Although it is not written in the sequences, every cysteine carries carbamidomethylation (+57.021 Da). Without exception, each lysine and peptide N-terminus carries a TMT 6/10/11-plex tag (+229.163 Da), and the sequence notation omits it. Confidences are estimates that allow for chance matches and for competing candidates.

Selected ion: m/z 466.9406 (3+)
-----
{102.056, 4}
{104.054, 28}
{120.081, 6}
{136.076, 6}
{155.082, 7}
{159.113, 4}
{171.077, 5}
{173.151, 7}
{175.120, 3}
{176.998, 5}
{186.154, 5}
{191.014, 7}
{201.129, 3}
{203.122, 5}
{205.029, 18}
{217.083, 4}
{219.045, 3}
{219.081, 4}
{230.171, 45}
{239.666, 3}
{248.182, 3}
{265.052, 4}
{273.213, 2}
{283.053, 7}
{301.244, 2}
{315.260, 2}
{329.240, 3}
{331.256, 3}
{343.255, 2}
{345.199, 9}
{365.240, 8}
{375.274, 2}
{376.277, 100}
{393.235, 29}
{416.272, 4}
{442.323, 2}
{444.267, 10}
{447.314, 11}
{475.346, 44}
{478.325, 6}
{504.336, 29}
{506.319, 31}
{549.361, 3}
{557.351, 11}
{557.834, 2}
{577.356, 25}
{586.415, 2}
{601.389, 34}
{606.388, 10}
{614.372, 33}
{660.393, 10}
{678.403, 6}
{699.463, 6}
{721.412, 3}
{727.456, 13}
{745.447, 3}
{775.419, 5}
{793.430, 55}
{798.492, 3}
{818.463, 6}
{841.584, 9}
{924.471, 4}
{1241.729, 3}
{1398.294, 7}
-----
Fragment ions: 376.277 [y1] | 475.346 [y2] | 606.388 [y3] | 721.412 [y4] | 393.235 [b1] | 506.319 [b2] | 577.356 [b3] | 678.403 [b4] | 793.430 [b5] | 924.471 [b6] | 660.393 [b4-H2O] | 775.419 [b5-H2O] | 365.240 [a1] | 478.325 [a2] | 549.361 [a3] | 217.083 [TD internal] | 104.054 [M immonium] | 136.076 [Y immonium] | 230.171 [intact tag]
Leading candidate: YIATDMVK
Confidence in the match: very strong, 99%
Lower-ranked matches: none
Chemical formula: C58[13C]8H109N11[15N]2O17S
Calculated mass: 1397.7994 Da
Explained intensity: 57%
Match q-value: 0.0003
From protein: Acetoacetyl-CoA reductase (phaB, P14697)
Location: 185-192
Organism: Cupriavidus necator
Cleavage: one end was not made by the enzyme

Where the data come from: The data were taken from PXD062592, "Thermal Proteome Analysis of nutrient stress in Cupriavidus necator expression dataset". Material from Cupriavidus necator H16 was analysed. Sample details: strain: H16; material: cells. Digestion enzyme: trypsin. The experiment used Q Exactive as its mass spectrometer. Charge deconvolution was applied to those fragments whose charge was readable.